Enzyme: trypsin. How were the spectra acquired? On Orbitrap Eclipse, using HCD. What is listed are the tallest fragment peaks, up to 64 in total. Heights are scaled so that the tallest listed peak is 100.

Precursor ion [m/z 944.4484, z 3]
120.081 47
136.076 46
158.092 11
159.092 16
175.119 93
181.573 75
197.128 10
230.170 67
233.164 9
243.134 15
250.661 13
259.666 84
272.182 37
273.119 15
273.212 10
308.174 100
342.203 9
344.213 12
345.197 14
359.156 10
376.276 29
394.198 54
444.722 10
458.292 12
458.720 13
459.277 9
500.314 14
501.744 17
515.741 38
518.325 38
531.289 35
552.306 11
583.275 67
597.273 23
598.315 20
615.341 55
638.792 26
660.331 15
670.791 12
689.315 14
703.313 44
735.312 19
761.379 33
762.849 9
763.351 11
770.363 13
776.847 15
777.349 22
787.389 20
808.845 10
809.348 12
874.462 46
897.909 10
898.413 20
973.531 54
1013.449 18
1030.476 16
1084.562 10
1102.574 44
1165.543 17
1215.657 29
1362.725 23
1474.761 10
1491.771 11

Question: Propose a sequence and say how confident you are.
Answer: [TMT6plex]-NRN[Deamidated]GDENYM[Oxidation]EFLEVLTEQLDR [99%]

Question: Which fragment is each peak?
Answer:
120.081  F immonium
136.076  Y immonium
158.092  y1-NH3
175.119  y1
230.170  whole tag
243.134  internal LE
250.661  b2++
273.119  y2-NH3
308.174  b3++
342.203  internal LEV
344.213  b1
359.156  internal TEQ
394.198  b5++
458.720  b6++
500.314  b2
515.741  b7++
531.289  y4
597.273  b8++
598.315  b3-NH3
615.341  b3
660.331  y5
670.791  b9++
735.312  b10++
761.379  y6
770.363  b5-NH3
787.389  b5
808.845  b11++
809.348  b11++ M+1
874.462  y7
898.413  b6-H2O
973.531  y8
1013.449  b7-NH3
1030.476  b7
1084.562  y9-H2O
1102.574  y9
1215.657  y10
1362.725  y11
1491.771  y12

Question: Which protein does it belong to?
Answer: Solute carrier family 12 member 5 (Slc12a5, Q91V14), residues 1102 to 1122.

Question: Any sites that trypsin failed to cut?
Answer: Number missed: 1, directly after R2.